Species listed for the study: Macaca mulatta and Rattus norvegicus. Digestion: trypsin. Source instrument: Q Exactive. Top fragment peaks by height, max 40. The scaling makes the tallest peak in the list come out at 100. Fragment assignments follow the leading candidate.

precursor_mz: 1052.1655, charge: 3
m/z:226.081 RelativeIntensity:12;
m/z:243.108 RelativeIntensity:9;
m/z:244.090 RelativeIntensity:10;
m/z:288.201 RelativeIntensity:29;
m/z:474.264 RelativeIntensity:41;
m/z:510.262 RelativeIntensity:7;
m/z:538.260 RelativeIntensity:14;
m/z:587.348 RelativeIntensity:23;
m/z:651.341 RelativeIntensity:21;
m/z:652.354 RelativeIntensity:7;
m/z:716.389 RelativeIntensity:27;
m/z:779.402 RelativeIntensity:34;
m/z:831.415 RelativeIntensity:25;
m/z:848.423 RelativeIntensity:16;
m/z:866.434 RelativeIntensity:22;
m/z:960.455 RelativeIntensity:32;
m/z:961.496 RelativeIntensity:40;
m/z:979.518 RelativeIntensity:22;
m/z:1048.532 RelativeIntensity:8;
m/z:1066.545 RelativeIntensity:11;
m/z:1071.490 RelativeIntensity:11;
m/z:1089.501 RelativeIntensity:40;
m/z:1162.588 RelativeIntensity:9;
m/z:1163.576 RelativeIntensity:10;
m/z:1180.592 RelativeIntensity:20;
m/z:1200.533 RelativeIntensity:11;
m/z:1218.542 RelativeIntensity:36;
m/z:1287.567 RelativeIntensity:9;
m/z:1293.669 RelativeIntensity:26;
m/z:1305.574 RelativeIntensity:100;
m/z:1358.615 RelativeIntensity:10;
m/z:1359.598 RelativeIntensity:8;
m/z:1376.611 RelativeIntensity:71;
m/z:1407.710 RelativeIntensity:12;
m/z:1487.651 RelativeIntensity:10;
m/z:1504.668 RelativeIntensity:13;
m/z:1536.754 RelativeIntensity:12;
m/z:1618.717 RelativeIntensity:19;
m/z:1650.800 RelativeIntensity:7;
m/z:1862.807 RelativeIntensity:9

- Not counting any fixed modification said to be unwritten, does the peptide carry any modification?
  No, nothing to report.

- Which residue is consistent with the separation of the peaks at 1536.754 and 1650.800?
  The spacing comes out at 114.046. That corresponds to asparagine (N), residue mass 114.043.

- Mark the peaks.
  y2+ +LR = 288.201 | y4+ +GE = 474.264 | y5+ +L = 587.348 | y6+ +E = 716.389 | y7+ +D = 831.415 | y8+ +E = 960.455 | y9+ +E = 1089.501 | y10+ +E = 1218.542 | y11+ +S = 1305.574 | y12+ +A = 1376.611 | y13+ +Q = 1504.668 | y14+ +N = 1618.717 | b5+ = 538.260 | b6+ +L = 651.341 | b7+ +Q = 779.402 | b8+ +S = 866.434 | b9+ +I = 979.518 | b10+ +S = 1066.545 | b11+ +N = 1180.592 | b12+ +L = 1293.669 | b13+ +N = 1407.710 | b14+ +E = 1536.754 | b15+ +N = 1650.800 | y9-H2O+ = 1071.490 | y10-H2O+ = 1200.533 | y11-H2O+ = 1287.567 | y13-NH3+ = 1487.651 | b8-H2O+ = 848.423 | b9-H2O+ = 961.496 | b10-H2O+ = 1048.532 | b11-H2O+ = 1162.588 | a5+ = 510.262 | int(NE-H2O) = 226.081 | int(NQ) = 243.108 | int(NE) = 244.090

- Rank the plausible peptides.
  1. IAESHLQSISNLNENQASEEEDELGELR (0.99)

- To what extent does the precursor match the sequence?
  Theory gives m/z 1052.1639; the error is then +1.5 ppm.

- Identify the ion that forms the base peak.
  mz=1305.574; ion=y11+; description=the last 11 residues (SEEEDELGELR), charge 1+

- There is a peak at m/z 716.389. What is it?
  m/z 716.389 = y6+; the last 6 residues (ELGELR), charge 1+.

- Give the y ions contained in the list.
  y2, y4, y5, y6, y7, y8, y9, y10, y11, y12, y13 and y14.